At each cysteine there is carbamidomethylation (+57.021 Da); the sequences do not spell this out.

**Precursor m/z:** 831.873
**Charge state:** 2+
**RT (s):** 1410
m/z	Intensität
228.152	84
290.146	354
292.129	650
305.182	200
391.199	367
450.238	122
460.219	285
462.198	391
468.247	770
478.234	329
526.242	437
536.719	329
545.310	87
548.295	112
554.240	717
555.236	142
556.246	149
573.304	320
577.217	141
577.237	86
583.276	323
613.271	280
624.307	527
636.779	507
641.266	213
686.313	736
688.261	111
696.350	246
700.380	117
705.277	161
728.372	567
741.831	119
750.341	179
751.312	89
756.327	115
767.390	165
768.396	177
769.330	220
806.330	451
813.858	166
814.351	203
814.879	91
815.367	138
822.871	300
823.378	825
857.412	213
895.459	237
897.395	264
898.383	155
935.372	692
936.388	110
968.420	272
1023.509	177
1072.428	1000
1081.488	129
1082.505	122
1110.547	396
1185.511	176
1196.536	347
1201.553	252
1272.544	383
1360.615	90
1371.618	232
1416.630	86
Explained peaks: y2 290.146, b2 292.129, b3 391.199, a4 450.238, b4-H2O 460.219, y4 462.198, b4 478.234, y9^2 536.719, b5-H2O 573.304, y5 577.217, y11^2 636.779, y12^2 686.313, y6-NH3 688.261, a6 700.380, y6 705.277, b6 728.372, y13-NH3^2 741.831, y13^2 750.341, y7 806.330, precursor-H2O^2 822.871, b7 857.412, y8 935.372, y9 1072.428, y10 1185.511, b10 1201.553, y11 1272.544, y12 1371.618
Candidate sequences:
1. YQVSIHETQDGDDR (confident)
Calculated mass: 1661.7281 Da; Matched intensity: 51%; Bond coverage: 11 of 13; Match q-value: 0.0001; Precursor neutral mass: 1661.731 Da; Residues whose order the peaks leave open: G11-D12, D13-R14

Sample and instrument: Biological source: Adineta vaga. Sample conditions: material: whole animal soluble protein extract. The proteins were cleaved with trypsin. The spectra were recorded on timsTOF Pro.